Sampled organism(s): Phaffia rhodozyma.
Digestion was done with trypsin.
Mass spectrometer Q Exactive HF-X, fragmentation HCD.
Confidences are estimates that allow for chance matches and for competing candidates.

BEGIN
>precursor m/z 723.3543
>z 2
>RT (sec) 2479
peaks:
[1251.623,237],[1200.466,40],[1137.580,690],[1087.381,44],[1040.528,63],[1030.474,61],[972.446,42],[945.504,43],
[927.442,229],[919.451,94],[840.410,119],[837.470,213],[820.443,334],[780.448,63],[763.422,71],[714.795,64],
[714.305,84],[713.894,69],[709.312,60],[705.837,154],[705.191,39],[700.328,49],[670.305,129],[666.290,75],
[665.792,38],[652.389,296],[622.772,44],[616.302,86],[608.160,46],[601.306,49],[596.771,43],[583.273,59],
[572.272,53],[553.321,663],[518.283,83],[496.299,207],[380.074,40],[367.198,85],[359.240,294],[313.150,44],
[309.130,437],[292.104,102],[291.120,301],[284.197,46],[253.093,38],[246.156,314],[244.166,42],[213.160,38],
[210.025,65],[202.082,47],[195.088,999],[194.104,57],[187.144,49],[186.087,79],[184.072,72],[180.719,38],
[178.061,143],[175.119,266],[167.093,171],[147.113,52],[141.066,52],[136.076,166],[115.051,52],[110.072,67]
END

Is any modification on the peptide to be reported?
None.

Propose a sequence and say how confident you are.
GHNPISGISSEGYK
Confidence: 99%

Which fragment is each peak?
195.088 b2; 1137.580 y11; 309.130 b3; 291.120 b3-H2O; 1251.623 y12; 927.442 y9; 167.093 a2; 136.076 Y immonium; 670.305 y6; 840.410 y8; 292.104 b3-NH3; 367.198 y3; 110.072 H immonium; 1040.528 y10; 583.273 y5; 147.113 y1

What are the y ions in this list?
y1, y3, y5, y6, y8, y9, y10, y11 and y12.

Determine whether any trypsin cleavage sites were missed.
No missed sites.

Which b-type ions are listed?
b2 and b3.